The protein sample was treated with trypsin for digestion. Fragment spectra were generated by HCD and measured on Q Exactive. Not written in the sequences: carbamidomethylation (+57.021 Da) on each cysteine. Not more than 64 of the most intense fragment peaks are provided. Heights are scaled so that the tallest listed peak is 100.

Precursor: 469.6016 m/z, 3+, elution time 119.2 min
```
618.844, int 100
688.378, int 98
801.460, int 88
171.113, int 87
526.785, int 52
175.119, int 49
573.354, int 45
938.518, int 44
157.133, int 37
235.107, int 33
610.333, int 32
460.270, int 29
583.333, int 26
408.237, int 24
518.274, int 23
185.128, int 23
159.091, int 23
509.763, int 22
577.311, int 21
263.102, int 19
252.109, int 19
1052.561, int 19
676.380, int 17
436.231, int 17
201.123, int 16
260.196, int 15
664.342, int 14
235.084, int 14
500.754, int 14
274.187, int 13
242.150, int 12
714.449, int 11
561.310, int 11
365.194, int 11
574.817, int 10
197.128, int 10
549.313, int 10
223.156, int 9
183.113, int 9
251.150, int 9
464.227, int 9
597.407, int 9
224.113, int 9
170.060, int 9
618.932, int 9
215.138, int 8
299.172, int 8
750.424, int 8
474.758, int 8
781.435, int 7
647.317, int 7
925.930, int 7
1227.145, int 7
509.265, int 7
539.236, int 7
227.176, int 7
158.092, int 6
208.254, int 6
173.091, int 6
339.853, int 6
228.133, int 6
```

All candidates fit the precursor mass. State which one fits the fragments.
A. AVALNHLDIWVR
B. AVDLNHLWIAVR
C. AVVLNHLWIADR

The answer is A. Per candidate, the matched b and y ions number 13 for A, 4 for B and 3 for C.

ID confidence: very high
Fragment annotation: 175.119 = y1 | 274.187 = y2 | 460.270 = y3 | 573.354 = y4 | 688.378 = y5 | 801.460 = y6 | 938.518 = y7 | 1052.561 = y8 | 526.785 = y8(2+) | 583.333 = y9(2+) | 618.844 = y10(2+) | 171.113 = b2 | 242.150 = b3 | 158.092 = y1-NH3 | 518.274 = y8-NH3(2+) | 574.817 = y9-NH3(2+) | 610.333 = y10-NH3(2+) | 157.133 = AL-CO internal | 185.128 = AL internal | 223.156 = HL-CO internal | 224.113 = NH-CO internal | 228.133 = LN internal | 251.150 = HL internal | 252.109 = NH internal | 299.172 = ALN internal | 365.194 = LNH internal | 436.231 = ALNH internal | 159.091 = immonium W